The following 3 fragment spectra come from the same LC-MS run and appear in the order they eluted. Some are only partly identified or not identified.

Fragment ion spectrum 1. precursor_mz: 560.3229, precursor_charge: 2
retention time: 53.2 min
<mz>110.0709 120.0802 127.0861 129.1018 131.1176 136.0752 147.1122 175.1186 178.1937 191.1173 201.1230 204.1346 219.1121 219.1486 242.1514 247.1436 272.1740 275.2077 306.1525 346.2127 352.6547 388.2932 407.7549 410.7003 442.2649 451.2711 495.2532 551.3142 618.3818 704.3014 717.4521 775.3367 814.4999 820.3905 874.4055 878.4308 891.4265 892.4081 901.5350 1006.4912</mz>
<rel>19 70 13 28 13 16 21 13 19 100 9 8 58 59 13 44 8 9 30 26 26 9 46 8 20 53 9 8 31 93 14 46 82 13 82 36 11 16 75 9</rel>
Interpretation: AFSPVTELKK, 0.99
Error: -2.1 ppm; Matched intensity: 50%; Bond coverage: 7 of 9; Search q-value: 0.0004; Termini: one end was not made by the enzyme
Ion assignments: 147.1122 is y1 +K, 275.2077 is y2 +K, 388.2932 is y3 +L, 618.3818 is y5 +TE, 717.4521 is y6 +V, 814.4999 is y7 +P, 407.7549 is y7^2+, 901.5350 is y8 +S, 451.2711 is y8^2+, 219.1121 is b2 +AF, 129.1018 is y1-H2O, 442.2649 is y8-H2O^2+, 191.1173 is a2, 551.3142 is precursor-H2O^2+, 201.1230 is int(VT), 120.0802 is immonium F

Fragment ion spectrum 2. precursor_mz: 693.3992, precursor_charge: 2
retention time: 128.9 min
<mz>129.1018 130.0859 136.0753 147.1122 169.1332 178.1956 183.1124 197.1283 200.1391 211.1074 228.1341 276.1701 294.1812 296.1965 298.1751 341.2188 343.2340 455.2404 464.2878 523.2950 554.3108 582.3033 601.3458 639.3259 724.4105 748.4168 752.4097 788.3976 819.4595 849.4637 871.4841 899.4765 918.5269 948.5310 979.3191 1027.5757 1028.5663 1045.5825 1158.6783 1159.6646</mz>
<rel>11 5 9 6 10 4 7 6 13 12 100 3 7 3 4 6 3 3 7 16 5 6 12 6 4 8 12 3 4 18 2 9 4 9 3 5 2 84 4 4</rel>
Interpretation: INIPVTFHGLFK, 0.99
Error: -2.1 ppm; Matched intensity: 83%; Bond coverage: 9 of 11; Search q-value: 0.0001; Termini: one end was not made by the enzyme
Ion assignments: 147.1122 is y1 +K, 294.1812 is y2 +F, 464.2878 is y4 +GL, 601.3458 is y5 +H, 748.4168 is y6 +F, 849.4637 is y7 +T, 948.5310 is y8 +V, 1045.5825 is y9 +P, 523.2950 is y9^2+, 1158.6783 is y10 +I, 228.1341 is b2 +IN, 341.2188 is b3 +I, 129.1018 is y1-H2O, 130.0859 is y1-NH3, 276.1701 is y2-H2O, 1027.5757 is y9-H2O, 1028.5663 is y9-NH3, 211.1074 is b2-NH3, 200.1391 is a2, 169.1332 is int(PV-CO), 197.1283 is int(PV), 298.1751 is int(PVT), 455.2404 is int(FHGL), 582.3033 is int(PVTFH), 639.3259 is int(PVTFHG)

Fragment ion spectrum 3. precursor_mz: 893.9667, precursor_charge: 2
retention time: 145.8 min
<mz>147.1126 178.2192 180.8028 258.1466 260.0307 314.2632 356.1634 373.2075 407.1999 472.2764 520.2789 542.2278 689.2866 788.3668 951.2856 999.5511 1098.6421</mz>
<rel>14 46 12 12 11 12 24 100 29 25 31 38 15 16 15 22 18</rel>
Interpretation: C(pyrocam)LVGEFVSDVLLVPEK, 0.40
Ion assignments: 147.1126 is y1 +K, 373.2075 is y3 +PE, 472.2764 is y4 +V, 1098.6421 is y10, 356.1634 is b3 +C(pyrocam)LV, 542.2278 is b5 +GE, 788.3668 is b7 +FV, 258.1466 is y2-H2O

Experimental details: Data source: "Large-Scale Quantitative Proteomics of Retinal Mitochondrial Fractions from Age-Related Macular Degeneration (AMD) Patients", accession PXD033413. Sample organism: Homo sapiens. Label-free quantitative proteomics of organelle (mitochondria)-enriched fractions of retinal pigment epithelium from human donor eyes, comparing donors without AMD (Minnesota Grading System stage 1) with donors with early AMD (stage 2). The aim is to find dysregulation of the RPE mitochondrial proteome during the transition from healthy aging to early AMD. Sample details: material: retinal pigment epithelium, organelle-enriched fraction; clinical group: early AMD (Minnesota Grading System stage 2). Peptides were generated by digestion with trypsin. Instrument used: Orbitrap Fusion Lumos.